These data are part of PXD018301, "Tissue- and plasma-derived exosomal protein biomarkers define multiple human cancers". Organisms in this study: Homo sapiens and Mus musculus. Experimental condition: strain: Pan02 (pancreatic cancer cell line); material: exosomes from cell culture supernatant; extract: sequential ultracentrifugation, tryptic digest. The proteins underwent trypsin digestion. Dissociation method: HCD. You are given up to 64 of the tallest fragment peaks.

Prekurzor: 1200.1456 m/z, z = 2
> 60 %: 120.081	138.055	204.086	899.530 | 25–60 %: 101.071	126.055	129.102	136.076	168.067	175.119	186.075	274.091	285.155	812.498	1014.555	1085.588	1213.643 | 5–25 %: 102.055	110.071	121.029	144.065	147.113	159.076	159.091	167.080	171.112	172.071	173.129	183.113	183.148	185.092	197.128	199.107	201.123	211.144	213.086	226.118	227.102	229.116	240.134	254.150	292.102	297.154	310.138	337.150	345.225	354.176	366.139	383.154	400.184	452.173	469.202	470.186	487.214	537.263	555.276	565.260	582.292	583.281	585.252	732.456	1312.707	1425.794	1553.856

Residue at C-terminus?
Arginine [R].

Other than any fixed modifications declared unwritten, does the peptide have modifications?
Yes. Mods: deamidation on N14.

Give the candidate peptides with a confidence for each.
SIDNGIFVQLVQAN(deam)SPASLVGLR
Confidence in the match: high
Could also be: nothing close

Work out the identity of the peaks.
899.53	y9
120.08	immonium F
1014.56	y10
812.50	y8
175.12	y1
1085.59	y11
1213.64	y12
101.07	immonium Q
285.16	internal-NGI
1312.71	y13
201.12	b2
487.21	b5
470.19	b5-NH3
469.20	b5-H2O
345.23	y3
183.11	b2-H2O
1553.86	y15
582.29	b6-H2O
173.13	a2
1425.79	y14
400.18	internal-IDNG

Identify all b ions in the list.
b2 and b5.

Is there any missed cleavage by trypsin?
No, none.

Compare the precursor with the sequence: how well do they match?
-3.7 ppm, based on a calculated m/z of 1200.1501.

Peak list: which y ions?
y1, y3, y8, y9, y10, y11, y12, y13, y14 and y15.